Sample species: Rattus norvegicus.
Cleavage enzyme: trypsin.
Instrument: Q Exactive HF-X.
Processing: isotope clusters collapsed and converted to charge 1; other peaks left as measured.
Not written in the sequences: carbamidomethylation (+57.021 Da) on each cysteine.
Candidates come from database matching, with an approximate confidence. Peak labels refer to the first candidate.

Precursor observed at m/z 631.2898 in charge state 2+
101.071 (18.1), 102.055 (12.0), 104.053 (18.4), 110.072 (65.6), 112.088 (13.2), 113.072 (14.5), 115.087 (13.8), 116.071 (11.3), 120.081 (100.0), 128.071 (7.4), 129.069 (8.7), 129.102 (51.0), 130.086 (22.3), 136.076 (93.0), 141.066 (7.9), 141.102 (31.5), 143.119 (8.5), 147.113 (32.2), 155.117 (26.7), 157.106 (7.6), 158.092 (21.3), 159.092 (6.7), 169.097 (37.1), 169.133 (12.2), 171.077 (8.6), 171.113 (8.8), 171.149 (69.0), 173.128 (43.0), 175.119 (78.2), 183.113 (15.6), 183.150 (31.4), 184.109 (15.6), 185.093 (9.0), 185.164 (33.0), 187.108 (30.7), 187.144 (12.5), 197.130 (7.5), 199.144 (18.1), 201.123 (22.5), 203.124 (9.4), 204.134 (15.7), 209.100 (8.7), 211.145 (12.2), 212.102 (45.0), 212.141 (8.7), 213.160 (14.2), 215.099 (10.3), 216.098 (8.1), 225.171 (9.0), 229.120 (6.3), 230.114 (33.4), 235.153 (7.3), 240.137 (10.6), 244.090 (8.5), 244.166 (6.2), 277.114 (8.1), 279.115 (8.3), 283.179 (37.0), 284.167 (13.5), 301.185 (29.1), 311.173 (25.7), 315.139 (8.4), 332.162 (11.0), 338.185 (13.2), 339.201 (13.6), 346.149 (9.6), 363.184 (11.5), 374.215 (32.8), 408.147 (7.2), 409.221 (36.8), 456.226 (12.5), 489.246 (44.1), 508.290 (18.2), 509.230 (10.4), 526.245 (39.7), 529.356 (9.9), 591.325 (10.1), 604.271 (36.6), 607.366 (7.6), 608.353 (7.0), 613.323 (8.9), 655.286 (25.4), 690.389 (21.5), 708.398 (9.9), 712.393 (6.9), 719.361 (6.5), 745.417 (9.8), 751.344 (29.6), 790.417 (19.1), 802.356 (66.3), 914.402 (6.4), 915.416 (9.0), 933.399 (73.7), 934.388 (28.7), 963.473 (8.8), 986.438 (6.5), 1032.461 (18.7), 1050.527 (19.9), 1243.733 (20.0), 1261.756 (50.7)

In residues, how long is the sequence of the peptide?
It has 11 residues.

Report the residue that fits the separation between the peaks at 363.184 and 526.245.
Delta = 163.061; match: tyrosine (Y) (residue mass 163.063).

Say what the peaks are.
- 175.12: y1
- 363.18: y3
- 526.25: y4
- 655.29: y5
- 802.36: y6
- 933.40: y7
- 1032.46: y8
- 230.11: b3
- 158.09: y1-NH3
- 212.10: b3-H2O
- 311.17: b4-H2O
- 101.07: a2
- 332.16: int(TVM)
- 102.06: imm(E)
- 104.05: imm(M)
- 112.09: imm(R-NH3)
- 120.08: imm(F)
- 136.08: imm(Y)

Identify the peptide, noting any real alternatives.
1) AGTVMFEYGMR (confidence 99%)

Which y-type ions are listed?
y1, y3, y4, y5, y6, y7 and y8.

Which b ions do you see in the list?
b3.

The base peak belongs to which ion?
The identity of the m/z 120.081 peak is imm(F): the immonium ion of phenylalanine.